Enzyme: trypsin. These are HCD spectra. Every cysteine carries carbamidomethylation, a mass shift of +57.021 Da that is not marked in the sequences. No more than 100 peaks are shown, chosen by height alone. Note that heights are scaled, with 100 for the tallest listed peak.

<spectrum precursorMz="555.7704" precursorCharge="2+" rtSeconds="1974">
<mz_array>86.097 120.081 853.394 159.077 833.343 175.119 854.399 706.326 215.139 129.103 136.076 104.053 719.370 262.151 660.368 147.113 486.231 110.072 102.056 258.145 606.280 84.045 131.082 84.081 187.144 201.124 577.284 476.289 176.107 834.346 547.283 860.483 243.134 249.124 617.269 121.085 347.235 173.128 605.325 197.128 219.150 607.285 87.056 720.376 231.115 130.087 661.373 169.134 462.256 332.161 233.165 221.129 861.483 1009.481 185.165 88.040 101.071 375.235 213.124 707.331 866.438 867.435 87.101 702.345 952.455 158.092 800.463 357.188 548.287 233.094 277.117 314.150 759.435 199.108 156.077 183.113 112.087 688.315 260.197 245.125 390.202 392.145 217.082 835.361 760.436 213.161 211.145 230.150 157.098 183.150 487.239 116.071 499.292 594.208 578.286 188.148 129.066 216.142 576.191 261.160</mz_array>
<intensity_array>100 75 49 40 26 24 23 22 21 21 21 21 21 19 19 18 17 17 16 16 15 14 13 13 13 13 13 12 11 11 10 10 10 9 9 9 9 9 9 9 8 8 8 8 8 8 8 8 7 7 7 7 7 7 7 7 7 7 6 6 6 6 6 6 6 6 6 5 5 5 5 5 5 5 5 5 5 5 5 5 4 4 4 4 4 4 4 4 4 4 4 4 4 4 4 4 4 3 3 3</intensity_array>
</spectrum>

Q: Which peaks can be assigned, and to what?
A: 147.113 (y1+) | 260.197 (y2+) | 462.256 (y4+) | 577.284 (y5+) | 706.326 (y6+) | 853.394 (y7+) | 952.455 (y8+) | 1009.481 (y9+) | 159.077 (b2+) | 258.145 (b3+) | 129.103 (y1-H2O+) | 130.087 (y1-NH3+) | 688.315 (y6-H2O+) | 131.082 (a2+) | 230.150 (a3+) | 392.145 (int. FED) | 84.045 (E-H2O immonium) | 84.081 (K-NH3 immonium) | 86.097 (L/I immonium) | 88.040 (D immonium) | 102.056 (E immonium) | 120.081 (F immonium) | 87.101 (L/I immonium isotope) | 121.085 (F immonium isotope) | 578.286 (y5+ isotope) | 707.331 (y6+ isotope) | 854.399 (y7+ isotope)

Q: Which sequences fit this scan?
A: TGVFEDDSLK, probability 0.99

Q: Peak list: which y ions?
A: y1, y2, y4, y5, y6, y7, y8 and y9.

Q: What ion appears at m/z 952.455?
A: Identity of m/z 952.455: y8+ - the last 8 residues (VFEDDSLK), charge 1+.